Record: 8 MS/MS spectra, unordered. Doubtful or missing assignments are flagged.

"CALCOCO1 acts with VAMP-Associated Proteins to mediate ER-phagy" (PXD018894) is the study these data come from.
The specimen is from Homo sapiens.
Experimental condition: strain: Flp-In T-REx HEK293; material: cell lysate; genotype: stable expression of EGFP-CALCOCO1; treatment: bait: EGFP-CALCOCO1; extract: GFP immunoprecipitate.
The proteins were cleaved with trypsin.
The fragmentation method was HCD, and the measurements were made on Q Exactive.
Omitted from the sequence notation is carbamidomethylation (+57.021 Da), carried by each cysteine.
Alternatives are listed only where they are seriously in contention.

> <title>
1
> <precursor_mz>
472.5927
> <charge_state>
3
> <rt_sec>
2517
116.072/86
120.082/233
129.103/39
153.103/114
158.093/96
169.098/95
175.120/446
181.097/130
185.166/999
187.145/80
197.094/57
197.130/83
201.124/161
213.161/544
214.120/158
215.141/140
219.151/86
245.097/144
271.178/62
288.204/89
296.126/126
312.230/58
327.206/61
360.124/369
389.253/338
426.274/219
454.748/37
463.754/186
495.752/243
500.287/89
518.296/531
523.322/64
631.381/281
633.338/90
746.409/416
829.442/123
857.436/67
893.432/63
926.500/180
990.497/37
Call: VIVNPM(+15.99)DLETIR 0.99
Assigned peaks: 185.166 a2, 213.161 b2, 518.296 y4, 175.120 y1, 746.409 y6, 360.124 int PM(+15.99)D, 389.253 y3, 631.381 y5, 495.752 y8++, 426.274 b4, 463.754 y8-CH4SO++, 926.500 y8-CH4SO, 214.120 int VN, 245.097 int PM(+15.99), 215.141 int TI, 829.442 y7-CH4SO, 158.093 y1-NH3, 288.204 y2, 500.287 y4-H2O, 197.130 int TI-H2O, 187.145 int TI-CO, 523.322 b5, 271.178 y2-NH3, 327.206 int IVN, 312.230 b3, 990.497 y8

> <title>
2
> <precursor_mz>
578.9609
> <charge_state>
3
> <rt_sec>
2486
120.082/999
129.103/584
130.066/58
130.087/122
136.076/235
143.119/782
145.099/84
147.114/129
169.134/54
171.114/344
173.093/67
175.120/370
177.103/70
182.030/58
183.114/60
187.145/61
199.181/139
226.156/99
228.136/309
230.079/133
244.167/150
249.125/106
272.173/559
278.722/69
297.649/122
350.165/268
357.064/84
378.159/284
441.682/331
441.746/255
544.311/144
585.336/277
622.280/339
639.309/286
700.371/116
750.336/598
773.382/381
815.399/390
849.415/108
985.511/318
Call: no confident match

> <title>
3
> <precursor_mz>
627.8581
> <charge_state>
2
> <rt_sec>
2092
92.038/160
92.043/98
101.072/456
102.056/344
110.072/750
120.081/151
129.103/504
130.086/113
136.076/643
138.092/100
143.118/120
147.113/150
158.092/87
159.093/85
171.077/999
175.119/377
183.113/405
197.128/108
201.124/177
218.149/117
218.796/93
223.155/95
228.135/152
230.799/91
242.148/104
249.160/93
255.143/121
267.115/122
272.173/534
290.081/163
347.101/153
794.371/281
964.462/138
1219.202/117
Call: no confident match

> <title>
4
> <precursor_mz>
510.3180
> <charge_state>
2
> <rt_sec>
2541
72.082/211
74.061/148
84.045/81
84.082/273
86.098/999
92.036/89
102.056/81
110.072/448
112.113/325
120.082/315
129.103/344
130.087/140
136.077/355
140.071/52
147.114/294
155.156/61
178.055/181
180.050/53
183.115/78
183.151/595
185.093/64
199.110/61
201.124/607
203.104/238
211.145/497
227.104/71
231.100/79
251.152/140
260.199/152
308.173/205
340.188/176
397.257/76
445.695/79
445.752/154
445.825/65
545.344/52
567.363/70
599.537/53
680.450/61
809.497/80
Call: unassigned

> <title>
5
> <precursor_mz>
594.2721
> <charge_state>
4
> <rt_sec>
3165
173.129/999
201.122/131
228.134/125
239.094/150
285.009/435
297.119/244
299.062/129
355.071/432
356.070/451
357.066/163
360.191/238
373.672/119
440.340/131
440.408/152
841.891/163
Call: not identified

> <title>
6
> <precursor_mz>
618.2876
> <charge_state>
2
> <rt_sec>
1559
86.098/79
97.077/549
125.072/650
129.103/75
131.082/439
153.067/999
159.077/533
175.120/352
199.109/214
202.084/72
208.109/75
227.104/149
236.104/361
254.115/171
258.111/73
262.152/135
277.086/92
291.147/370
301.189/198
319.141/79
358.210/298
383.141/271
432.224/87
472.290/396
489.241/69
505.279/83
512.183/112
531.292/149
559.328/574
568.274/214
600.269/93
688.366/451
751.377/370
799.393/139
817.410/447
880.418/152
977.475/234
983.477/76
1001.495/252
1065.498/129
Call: none found

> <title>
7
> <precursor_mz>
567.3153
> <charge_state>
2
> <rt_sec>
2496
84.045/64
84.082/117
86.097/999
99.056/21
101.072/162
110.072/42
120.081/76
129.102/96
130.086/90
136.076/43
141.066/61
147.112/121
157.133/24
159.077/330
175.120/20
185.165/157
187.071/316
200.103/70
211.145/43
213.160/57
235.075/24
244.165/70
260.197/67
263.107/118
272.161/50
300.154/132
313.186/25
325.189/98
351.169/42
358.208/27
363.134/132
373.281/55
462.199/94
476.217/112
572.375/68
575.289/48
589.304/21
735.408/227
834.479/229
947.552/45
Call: not identified

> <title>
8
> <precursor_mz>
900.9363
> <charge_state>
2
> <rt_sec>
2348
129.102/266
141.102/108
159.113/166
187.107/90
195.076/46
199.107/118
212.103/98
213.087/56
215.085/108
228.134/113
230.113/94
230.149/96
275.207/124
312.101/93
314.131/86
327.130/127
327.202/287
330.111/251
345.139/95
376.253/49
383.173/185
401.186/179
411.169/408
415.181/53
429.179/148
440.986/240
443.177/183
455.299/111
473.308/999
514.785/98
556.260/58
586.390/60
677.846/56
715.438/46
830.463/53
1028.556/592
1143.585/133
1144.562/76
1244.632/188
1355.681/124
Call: unassigned